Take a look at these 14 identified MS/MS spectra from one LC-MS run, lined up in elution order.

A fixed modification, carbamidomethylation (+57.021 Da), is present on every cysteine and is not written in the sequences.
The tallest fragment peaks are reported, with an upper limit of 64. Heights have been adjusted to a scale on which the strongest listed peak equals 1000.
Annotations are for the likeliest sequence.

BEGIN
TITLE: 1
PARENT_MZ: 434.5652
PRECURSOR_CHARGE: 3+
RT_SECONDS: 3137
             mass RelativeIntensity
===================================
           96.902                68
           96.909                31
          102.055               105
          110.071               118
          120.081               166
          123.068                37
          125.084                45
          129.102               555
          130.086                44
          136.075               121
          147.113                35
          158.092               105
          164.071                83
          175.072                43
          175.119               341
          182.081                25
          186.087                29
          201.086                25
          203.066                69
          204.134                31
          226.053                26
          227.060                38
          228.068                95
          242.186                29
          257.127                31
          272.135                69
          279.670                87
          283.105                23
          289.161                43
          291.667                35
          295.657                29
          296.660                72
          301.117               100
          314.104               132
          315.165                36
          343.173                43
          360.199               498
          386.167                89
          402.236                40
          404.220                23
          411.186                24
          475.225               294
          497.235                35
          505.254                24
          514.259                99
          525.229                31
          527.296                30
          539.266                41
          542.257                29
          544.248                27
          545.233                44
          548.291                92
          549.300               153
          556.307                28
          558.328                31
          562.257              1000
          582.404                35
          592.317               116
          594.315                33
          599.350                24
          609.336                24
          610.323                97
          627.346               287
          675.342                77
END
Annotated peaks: 175.119 -> y1, 289.161 -> y2, 360.199 -> y3, 475.225 -> y4, 562.257 -> y5, 675.342 -> y6, 242.186 -> b2, 556.307 -> b5, 627.346 -> b6, 158.092 -> y1-NH3, 272.135 -> y2-NH3, 343.173 -> y3-NH3, 544.248 -> y5-H2O, 545.233 -> y5-NH3, 609.336 -> b6-H2O, 610.323 -> b6-NH3, 599.350 -> a6, 175.072 -> internal SD-CO, 186.087 -> internal NA, 201.086 -> internal AE, 203.066 -> internal SD, 386.167 -> internal AENA, 102.055 -> immonium E
Best match: IKAENALSDANR - good
Mass error: +0.2 ppm; Backbone bonds with an ion: 8 of 11; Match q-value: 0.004

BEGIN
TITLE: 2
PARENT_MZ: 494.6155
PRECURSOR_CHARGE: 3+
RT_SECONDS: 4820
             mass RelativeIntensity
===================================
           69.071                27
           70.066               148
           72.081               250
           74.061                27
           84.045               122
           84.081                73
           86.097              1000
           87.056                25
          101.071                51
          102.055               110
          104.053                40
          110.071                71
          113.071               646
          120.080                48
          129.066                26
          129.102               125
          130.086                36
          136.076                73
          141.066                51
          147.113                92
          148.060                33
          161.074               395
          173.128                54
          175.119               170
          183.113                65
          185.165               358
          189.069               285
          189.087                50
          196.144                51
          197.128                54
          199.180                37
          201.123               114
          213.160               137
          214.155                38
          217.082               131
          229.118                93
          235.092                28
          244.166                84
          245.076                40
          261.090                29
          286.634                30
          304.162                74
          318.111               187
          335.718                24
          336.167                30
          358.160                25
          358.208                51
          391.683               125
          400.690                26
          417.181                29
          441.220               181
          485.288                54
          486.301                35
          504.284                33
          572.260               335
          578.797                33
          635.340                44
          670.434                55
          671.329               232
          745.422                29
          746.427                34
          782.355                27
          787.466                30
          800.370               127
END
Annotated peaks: 147.113 -> y1, 74.061 -> y1 2+, 244.166 -> y2, 358.208 -> y3, 486.301 -> y4, 578.797 -> y10 2+, 635.340 -> y11 2+, 213.160 -> b2, 129.102 -> y1-H2O, 130.086 -> y1-NH3, 185.165 -> a2, 358.160 -> internal LDE, 70.066 -> immonium P, 72.081 -> immonium V, 84.045 -> immonium E-H2O, 84.081 -> immonium K-NH3, 86.097 -> immonium L/I, 87.056 -> immonium N, 101.071 -> immonium Q, 102.055 -> immonium E
Best match: IVLDEAQNIKNPK - firm
Mass error: -0.2 ppm; Backbone bonds with an ion: 6 of 12; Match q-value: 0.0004

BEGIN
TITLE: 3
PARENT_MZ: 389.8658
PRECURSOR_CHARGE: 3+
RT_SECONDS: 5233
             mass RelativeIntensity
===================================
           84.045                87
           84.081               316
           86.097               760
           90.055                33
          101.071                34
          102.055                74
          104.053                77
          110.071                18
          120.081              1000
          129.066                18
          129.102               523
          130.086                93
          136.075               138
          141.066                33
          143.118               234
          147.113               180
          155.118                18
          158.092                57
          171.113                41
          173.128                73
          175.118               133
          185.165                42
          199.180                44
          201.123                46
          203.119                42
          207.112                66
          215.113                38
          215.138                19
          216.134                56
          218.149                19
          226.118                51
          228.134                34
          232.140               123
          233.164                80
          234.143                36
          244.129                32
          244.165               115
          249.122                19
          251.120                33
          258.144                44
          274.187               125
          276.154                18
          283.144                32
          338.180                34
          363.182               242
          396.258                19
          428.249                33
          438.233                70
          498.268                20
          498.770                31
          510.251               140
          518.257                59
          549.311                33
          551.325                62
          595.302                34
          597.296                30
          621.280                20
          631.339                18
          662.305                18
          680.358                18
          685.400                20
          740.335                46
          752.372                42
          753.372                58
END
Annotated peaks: 175.118 -> y1, 232.140 -> y2, 363.182 -> y3, 510.251 -> y4, 740.335 -> y6, 428.249 -> b4, 158.092 -> y1-NH3, 215.113 -> y2-NH3, 621.280 -> y5-H2O, 215.138 -> internal IT, 216.134 -> internal DK-CO, 244.129 -> internal DK, 84.045 -> immonium E-H2O, 84.081 -> immonium K-NH3, 86.097 -> immonium L/I, 102.055 -> immonium E, 104.053 -> immonium M, 120.081 -> immonium F
Best match: ADKITEFMGR - firm
Mass error: +0.2 ppm; Backbone bonds with an ion: 5 of 9; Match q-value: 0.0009

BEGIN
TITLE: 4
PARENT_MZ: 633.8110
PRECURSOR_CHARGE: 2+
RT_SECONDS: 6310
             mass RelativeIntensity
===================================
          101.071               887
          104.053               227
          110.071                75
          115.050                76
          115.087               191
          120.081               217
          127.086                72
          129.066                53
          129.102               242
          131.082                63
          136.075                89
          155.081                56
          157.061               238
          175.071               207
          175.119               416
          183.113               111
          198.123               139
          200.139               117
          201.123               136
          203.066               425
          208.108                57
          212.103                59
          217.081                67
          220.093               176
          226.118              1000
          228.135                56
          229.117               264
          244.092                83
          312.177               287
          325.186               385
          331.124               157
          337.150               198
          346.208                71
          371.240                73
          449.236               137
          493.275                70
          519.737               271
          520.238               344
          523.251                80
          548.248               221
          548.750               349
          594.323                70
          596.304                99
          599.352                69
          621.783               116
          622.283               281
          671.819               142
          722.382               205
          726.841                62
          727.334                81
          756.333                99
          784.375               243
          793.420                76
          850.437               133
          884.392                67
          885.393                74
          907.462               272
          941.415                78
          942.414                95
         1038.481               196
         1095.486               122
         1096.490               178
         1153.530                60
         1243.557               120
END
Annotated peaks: 346.208 -> y4, 493.275 -> y5, 594.323 -> y6, 722.382 -> y8, 793.420 -> y9, 850.437 -> y10, 907.462 -> y11, 1153.530 -> y13, 229.117 -> b2, 129.102 -> y1-H2O, 200.139 -> y2-H2O, 756.333 -> b9-H2O, 201.123 -> a2, 104.053 -> immonium M, 120.081 -> immonium F
Best match: IDMGGAGATFGAAK - firm
Mass error: +0.0 ppm; Backbone bonds with an ion: 9 of 13; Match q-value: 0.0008

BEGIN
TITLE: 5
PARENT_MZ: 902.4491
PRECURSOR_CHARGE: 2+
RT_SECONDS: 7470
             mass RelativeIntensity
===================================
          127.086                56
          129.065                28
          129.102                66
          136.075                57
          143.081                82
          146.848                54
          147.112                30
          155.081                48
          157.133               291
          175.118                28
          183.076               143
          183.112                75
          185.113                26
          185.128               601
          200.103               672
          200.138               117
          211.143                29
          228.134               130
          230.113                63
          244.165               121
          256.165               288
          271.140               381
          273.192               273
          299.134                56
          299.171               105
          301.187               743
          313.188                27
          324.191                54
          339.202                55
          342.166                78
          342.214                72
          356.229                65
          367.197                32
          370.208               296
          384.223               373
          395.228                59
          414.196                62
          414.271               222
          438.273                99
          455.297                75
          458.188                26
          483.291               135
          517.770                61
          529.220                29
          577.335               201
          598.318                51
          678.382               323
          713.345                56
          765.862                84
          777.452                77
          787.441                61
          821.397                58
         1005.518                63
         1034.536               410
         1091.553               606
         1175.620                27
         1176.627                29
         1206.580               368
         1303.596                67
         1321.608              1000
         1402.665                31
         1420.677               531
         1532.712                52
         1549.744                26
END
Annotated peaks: 147.112 -> y1, 244.165 -> y2, 301.187 -> y3, 414.271 -> y4, 577.335 -> y5, 678.382 -> y6, 777.452 -> y7, 1034.536 -> y9, 517.770 -> y9 2+, 1091.553 -> y10, 1206.580 -> y11, 1321.608 -> y12, 1420.677 -> y13, 185.128 -> b2, 256.165 -> b3, 384.223 -> b4, 483.291 -> b5, 598.318 -> b6, 713.345 -> b7, 129.102 -> y1-H2O, 1303.596 -> y12-H2O, 1402.665 -> y13-H2O, 765.862 -> y14-H2O 2+, 367.197 -> b4-NH3, 157.133 -> a2, 356.229 -> a4, 455.297 -> a5, 127.086 -> internal GP-CO, 143.081 -> internal AA, 155.081 -> internal GP, 200.103 -> internal AQ, 200.138 -> internal QV-CO, 228.134 -> internal QV, 271.140 -> internal AAQ, 299.171 -> internal AQV, 370.208 -> internal AAQV, 414.196 -> internal AQVD, 458.188 -> internal QVDD, 136.075 -> immonium Y
Best match: IAAQVDDGPCVTYIGPK - firm
Mass error: -2.0 ppm; Backbone bonds with an ion: 14 of 16; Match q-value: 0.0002

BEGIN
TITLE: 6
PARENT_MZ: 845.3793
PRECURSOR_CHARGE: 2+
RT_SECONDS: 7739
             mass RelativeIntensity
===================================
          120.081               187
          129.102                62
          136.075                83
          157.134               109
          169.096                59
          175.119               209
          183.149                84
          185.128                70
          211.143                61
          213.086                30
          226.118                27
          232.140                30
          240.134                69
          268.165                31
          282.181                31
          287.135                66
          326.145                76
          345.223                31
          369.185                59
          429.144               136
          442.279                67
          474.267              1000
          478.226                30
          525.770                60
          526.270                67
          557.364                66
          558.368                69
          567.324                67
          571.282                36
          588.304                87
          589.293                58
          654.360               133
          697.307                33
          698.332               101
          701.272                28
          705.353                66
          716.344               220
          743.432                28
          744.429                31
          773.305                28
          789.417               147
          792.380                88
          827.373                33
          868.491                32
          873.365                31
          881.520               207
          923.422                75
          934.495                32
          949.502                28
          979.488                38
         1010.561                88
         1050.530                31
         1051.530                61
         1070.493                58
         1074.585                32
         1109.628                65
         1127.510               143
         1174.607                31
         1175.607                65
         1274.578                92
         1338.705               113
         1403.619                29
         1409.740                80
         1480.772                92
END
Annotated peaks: 175.119 -> y1, 478.226 -> y4, 705.353 -> y7, 792.380 -> y8, 923.422 -> y9, 1070.493 -> y10, 1127.510 -> y11, 1274.578 -> y12, 1403.619 -> y13, 287.135 -> b3, 120.081 -> immonium F
Best match: GTQEFGFMSAGVSSER - firm
Mass error: -1.4 ppm; Backbone bonds with an ion: 9 of 15; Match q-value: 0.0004

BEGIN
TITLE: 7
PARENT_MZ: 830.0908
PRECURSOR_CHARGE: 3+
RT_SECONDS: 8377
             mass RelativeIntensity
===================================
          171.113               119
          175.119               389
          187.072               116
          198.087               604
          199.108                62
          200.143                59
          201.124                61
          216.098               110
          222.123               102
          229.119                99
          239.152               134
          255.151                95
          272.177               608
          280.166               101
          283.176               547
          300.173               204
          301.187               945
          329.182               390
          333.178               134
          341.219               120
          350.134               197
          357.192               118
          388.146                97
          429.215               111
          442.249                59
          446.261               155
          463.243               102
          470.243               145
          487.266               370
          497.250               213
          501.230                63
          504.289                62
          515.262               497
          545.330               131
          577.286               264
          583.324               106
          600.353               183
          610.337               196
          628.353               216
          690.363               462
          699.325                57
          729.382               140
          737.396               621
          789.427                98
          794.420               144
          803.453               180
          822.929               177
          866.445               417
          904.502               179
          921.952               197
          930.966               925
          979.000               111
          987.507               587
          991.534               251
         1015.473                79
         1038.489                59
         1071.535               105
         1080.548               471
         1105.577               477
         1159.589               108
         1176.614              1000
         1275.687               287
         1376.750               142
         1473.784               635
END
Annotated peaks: 175.119 -> y1, 463.243 -> y3, 577.286 -> y4, 803.453 -> y6, 904.502 -> y7, 991.534 -> y8, 1105.577 -> y9, 1176.614 -> y10, 1275.687 -> y11, 1473.784 -> y13, 737.396 -> y13 2+, 794.420 -> y14 2+, 822.929 -> y15 2+, 866.445 -> y16 2+, 930.966 -> y17 2+, 987.507 -> y18 2+, 1080.548 -> y19 2+, 216.098 -> b3, 329.182 -> b4, 515.262 -> b5, 487.266 -> y8-H2O 2+, 1159.589 -> y10-NH3, 921.952 -> y17-H2O 2+, 979.000 -> y18-NH3 2+, 1071.535 -> y19-H2O 2+, 198.087 -> b3-H2O, 497.250 -> b5-H2O, 610.337 -> b6-H2O, 301.187 -> a4, 171.113 -> internal GI, 199.108 -> internal PT, 201.124 -> internal TV, 272.177 -> internal IW-CO, 300.173 -> internal IW, 341.219 -> internal LLN, 357.192 -> internal GIW, 388.146 -> internal ESGN, 429.215 -> internal WIE
Best match: GTGIWIESGNPTVANSTLLNCKR - firm
Mass error: -1.4 ppm; Backbone bonds with an ion: 17 of 22; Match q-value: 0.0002

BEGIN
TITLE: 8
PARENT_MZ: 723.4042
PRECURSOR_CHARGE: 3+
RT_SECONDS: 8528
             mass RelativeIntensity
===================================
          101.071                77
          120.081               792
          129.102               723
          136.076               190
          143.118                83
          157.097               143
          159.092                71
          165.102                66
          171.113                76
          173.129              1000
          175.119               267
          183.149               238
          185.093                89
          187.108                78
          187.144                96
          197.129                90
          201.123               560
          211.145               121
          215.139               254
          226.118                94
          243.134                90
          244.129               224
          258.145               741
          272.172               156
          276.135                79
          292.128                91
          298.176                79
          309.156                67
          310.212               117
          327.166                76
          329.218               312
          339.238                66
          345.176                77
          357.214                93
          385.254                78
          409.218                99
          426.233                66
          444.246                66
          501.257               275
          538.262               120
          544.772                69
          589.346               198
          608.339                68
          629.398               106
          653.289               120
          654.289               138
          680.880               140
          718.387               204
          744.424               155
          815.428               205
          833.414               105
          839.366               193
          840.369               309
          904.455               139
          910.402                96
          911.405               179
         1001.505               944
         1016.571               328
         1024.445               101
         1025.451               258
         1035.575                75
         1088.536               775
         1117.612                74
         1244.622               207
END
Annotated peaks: 175.119 -> y1, 629.398 -> y5, 744.424 -> y6, 1035.575 -> y8, 680.880 -> y11 2+, 815.428 -> y14 2+, 201.123 -> b2, 298.176 -> b3, 173.129 -> a2, 339.238 -> internal PIK, 608.339 -> internal PIKPGD, 136.076 -> immonium Y
Best match: ISPIKPGDPIDYKDVELLR - good
Mass error: +0.9 ppm; Backbone bonds with an ion: 8 of 18; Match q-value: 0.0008

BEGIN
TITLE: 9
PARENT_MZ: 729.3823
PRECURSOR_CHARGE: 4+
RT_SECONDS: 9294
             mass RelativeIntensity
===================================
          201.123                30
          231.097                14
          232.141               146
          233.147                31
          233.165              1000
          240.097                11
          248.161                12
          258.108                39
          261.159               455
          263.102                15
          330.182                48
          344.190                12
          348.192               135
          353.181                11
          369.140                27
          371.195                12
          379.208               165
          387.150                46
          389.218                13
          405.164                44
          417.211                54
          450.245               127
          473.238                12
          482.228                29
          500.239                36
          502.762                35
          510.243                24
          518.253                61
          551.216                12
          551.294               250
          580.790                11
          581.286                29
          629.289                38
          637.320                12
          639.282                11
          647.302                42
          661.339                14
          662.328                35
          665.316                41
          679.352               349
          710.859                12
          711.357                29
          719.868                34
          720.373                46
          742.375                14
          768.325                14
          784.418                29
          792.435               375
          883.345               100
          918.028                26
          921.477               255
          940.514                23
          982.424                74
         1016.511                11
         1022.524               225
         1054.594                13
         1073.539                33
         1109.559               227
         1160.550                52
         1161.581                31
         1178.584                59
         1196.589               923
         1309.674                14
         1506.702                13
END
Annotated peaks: 248.161 -> y2, 379.208 -> y3, 510.243 -> y4, 639.282 -> y5, 768.325 -> y6, 883.345 -> y7, 982.424 -> y8, 1506.702 -> y13, 1016.511 -> y18 2+, 784.418 -> b7, 940.514 -> b9
Best match: LKQEGIDVGLINKPTLNVVDEEMMTK - good
Mass error: -6.5 ppm; Backbone bonds with an ion: 11 of 25; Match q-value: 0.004
Likely co-fragmented peptide: FLSSTEIQTAFGR, charge 2, m/z 728.88; its peaks: 232.141 -> y2, 261.159 -> b2, 348.192 -> b3, 450.245 -> y4, 551.294 -> y5, 665.316 -> b6, 679.352 -> y6, 792.435 -> y7, 921.477 -> y8, 1022.524 -> y9, 1109.559 -> y10, 1196.589 -> y11, 1309.674 -> y12

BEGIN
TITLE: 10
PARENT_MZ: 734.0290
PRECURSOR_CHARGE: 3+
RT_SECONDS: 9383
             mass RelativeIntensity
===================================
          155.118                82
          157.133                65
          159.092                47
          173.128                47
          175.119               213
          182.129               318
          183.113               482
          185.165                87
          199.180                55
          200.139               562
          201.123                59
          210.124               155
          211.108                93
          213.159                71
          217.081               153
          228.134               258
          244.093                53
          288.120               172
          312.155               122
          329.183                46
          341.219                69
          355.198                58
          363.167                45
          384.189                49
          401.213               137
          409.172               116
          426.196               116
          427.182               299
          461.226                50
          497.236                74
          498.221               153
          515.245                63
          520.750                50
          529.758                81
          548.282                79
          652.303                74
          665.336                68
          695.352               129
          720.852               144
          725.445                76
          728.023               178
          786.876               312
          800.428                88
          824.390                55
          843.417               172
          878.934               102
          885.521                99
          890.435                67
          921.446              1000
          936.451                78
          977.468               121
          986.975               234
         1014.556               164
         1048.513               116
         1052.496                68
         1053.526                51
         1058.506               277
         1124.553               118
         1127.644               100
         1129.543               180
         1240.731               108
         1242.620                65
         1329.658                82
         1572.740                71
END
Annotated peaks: 175.119 -> y1, 401.213 -> y3, 548.282 -> y4, 695.352 -> y5, 824.390 -> y6, 921.446 -> y7, 461.226 -> y7 2+, 1058.506 -> y8, 529.758 -> y8 2+, 1129.543 -> y9, 1242.620 -> y10, 1329.658 -> y11, 665.336 -> y11 2+, 1572.740 -> y13, 786.876 -> y13 2+, 843.417 -> y14 2+, 878.934 -> y15 2+, 936.451 -> y16 2+, 986.975 -> y17 2+, 228.134 -> b2, 329.183 -> b3, 515.245 -> b5, 384.189 -> y3-NH3, 520.750 -> y8-H2O 2+, 720.852 -> y12-NH3 2+, 210.124 -> b2-H2O, 211.108 -> b2-NH3, 312.155 -> b3-NH3, 426.196 -> b4-H2O, 427.182 -> b4-NH3, 497.236 -> b5-H2O, 498.221 -> b5-NH3, 1053.526 -> b10-H2O, 1124.553 -> b11-H2O, 200.139 -> a2, 728.023 -> p-H2O 3+, 173.128 -> internal VT-CO, 183.113 -> internal VT-H2O, 201.123 -> internal VT, 217.081 -> internal TD, 244.093 -> internal DQ, 288.120 -> internal TDA
Best match: QVTDAIDQSLAHPEFFPER - firm
Mass error: +2.5 ppm; Backbone bonds with an ion: 15 of 18; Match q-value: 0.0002

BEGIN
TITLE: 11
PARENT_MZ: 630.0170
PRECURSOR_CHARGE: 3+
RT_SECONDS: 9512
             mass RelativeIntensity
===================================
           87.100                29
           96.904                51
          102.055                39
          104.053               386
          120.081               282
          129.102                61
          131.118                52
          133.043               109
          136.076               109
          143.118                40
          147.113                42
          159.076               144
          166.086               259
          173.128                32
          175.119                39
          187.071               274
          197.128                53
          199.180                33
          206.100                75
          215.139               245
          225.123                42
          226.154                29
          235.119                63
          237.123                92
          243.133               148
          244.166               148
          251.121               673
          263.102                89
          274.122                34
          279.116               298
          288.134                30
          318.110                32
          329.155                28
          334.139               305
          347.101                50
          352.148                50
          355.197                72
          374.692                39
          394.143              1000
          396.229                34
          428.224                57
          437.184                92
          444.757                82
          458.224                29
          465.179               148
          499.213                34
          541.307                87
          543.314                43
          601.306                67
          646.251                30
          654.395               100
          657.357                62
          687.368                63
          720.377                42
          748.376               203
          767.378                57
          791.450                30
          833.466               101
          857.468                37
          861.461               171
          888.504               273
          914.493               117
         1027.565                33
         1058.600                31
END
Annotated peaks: 147.113 -> y1, 244.166 -> y2, 543.314 -> y5, 657.357 -> y6, 857.468 -> y8, 914.493 -> y9, 601.306 -> b5, 748.376 -> b6, 374.692 -> b6 2+, 861.461 -> b7, 129.102 -> y1-H2O, 226.154 -> y2-H2O, 355.197 -> y3-H2O, 720.377 -> a6, 833.466 -> a7, 102.055 -> immonium E, 120.081 -> immonium F, 136.076 -> immonium Y
Best match: RPPSYFIIGSLNGIEPK - firm
Mass error: +2.0 ppm; Backbone bonds with an ion: 9 of 16; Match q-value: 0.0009

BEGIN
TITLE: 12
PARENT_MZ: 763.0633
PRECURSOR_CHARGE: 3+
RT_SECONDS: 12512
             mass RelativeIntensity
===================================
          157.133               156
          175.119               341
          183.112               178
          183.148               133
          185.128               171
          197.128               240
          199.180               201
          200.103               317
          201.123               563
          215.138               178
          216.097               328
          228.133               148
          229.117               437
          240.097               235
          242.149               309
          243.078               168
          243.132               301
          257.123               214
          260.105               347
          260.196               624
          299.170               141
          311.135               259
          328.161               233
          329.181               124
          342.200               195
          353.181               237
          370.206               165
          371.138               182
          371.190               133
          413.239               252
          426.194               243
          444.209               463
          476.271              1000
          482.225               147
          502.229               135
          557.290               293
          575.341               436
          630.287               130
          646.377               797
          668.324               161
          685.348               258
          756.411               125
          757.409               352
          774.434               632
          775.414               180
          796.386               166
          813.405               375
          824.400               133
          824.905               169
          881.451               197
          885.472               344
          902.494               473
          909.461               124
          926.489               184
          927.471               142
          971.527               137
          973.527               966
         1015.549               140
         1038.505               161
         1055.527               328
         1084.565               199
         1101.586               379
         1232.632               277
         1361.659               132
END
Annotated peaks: 260.196 -> y2, 476.271 -> y4, 575.341 -> y5, 646.377 -> y6, 774.434 -> y7, 902.494 -> y8, 973.527 -> y9, 1101.586 -> y10, 1232.632 -> y11, 1361.659 -> y12, 229.117 -> b2, 444.209 -> b4, 557.290 -> b5, 685.348 -> b6, 813.405 -> b7, 926.489 -> b8, 1055.527 -> b9, 756.411 -> y7-H2O, 757.409 -> y7-NH3, 885.472 -> y8-NH3, 1084.565 -> y10-NH3, 426.194 -> b4-H2O, 668.324 -> b6-NH3, 796.386 -> b7-NH3, 909.461 -> b8-NH3, 1038.505 -> b9-NH3, 201.123 -> a2, 200.103 -> internal QA, 215.138 -> internal LE-CO, 216.097 -> internal SQ, 242.149 -> internal QL, 243.132 -> internal LE, 257.123 -> internal QQ, 260.105 -> internal MQ, 299.170 -> internal QAV, 328.161 -> internal QAQ, 329.181 -> internal SQL, 353.181 -> internal QLE-H2O, 370.206 -> internal QLQ, 371.190 -> internal QLE, 502.229 -> internal QLEM
Best match: LDSQLQQLEMQAQQAVSELK - good
Mass error: +6.8 ppm; Backbone bonds with an ion: 15 of 19; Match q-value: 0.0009

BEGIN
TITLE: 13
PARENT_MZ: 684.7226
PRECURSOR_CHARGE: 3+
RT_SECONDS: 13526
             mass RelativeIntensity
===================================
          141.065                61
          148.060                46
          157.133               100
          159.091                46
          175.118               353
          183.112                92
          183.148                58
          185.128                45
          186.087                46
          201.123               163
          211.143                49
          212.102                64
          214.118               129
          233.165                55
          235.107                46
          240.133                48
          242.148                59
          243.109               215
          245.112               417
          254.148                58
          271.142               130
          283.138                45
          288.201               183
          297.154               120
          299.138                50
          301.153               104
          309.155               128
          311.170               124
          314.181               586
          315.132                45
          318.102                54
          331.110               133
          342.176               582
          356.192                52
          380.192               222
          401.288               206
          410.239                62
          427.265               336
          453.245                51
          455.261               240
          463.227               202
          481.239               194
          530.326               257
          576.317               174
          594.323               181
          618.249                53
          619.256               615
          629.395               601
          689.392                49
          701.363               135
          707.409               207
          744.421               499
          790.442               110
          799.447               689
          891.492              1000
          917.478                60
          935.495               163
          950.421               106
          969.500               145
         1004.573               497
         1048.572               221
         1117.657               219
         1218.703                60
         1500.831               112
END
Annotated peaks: 175.118 -> y1, 288.201 -> y2, 401.288 -> y3, 530.326 -> y4, 629.395 -> y5, 744.421 -> y6, 891.492 -> y7, 1004.573 -> y8, 1117.657 -> y9, 1218.703 -> y10, 1500.831 -> y13, 799.447 -> y14 2+, 186.087 -> b3, 243.109 -> b4, 342.176 -> b5, 455.261 -> b6, 935.495 -> b11, 1048.572 -> b12, 790.442 -> y14-H2O 2+, 917.478 -> b11-H2O, 314.181 -> a5, 427.265 -> a6, 183.148 -> internal IP-CO, 211.143 -> internal IP, 212.102 -> internal PN, 214.118 -> internal GGV, 283.138 -> internal PNA, 309.155 -> internal PPN, 380.192 -> internal PPNA, 481.239 -> internal PPNAT, 594.323 -> internal PPNATL
Best match: GAGGVIPPNATLIFDVELLR - good; GAGGVIPPNATLLFDVELLR - speculative
Mass error: +2.2 ppm; Backbone bonds with an ion: 15 of 19

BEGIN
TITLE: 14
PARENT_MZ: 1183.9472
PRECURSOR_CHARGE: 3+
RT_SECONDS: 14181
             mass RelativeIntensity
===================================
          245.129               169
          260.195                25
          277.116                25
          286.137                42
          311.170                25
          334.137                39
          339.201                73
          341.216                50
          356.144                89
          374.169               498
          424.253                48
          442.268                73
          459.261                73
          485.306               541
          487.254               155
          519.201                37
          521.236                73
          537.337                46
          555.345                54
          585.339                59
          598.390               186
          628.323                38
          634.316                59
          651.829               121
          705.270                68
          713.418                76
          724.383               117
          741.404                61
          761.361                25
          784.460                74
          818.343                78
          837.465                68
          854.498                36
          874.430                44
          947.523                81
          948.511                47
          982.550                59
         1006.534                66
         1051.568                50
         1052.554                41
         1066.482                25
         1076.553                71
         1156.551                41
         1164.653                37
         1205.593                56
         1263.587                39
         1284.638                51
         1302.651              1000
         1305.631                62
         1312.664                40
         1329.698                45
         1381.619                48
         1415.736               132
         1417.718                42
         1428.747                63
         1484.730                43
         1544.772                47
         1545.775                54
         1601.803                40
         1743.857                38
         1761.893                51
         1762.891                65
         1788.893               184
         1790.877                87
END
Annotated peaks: 260.195 -> y2, 485.306 -> y4, 598.390 -> y5, 713.418 -> y6, 784.460 -> y7, 947.523 -> y8, 1076.553 -> y9, 1205.593 -> y10, 1302.651 -> y11, 651.829 -> y11 2+, 1415.736 -> y12, 1544.772 -> y13, 1788.893 -> y15, 1284.638 -> y22 2+, 341.216 -> b3, 442.268 -> b4, 555.345 -> b5, 741.404 -> b7, 854.498 -> b8, 982.550 -> b9, 1329.698 -> b12, 1428.747 -> b13, 1761.893 -> b16, 1545.775 -> y27-H2O 2+, 424.253 -> b4-H2O, 537.337 -> b5-H2O, 724.383 -> b7-NH3, 837.465 -> b8-NH3, 1051.568 -> b10-H2O, 1052.554 -> b10-NH3, 1164.653 -> b11-H2O, 1312.664 -> b12-NH3, 245.129 -> internal FP, 277.116 -> internal EF, 286.137 -> internal VGE, 334.137 -> internal GEF, 339.201 -> internal LPQ, 356.144 -> internal PEE, 374.169 -> internal EFP, 487.254 -> internal PFEI, 521.236 -> internal EFPF, 705.270 -> internal PEEYAD, 1762.891 -> b16 M+1
Best match: ILNTLGELQSLM(ox)VGEFPFEIPEEYADLPQLK - good
Mass error: +5.6 ppm; Backbone bonds with an ion: 20 of 30; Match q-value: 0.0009

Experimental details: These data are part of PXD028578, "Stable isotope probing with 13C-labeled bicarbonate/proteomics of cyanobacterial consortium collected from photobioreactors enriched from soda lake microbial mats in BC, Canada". Material from Phormidium sp. OSCR was analysed. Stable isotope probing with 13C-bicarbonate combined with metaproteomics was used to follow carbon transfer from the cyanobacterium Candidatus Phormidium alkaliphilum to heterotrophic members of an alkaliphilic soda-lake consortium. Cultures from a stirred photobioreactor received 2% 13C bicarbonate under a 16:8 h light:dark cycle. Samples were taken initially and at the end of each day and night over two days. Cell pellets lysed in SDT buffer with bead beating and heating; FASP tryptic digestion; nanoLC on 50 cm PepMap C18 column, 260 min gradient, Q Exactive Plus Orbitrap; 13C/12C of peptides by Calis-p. Experimental condition: material: cell pellet; treatment: 13C-bicarbonate (2% 13C); setting: stirred photobioreactor, 16:8 h light:dark. Digestion of the proteins employed trypsin. The experiment used HCD for fragmentation.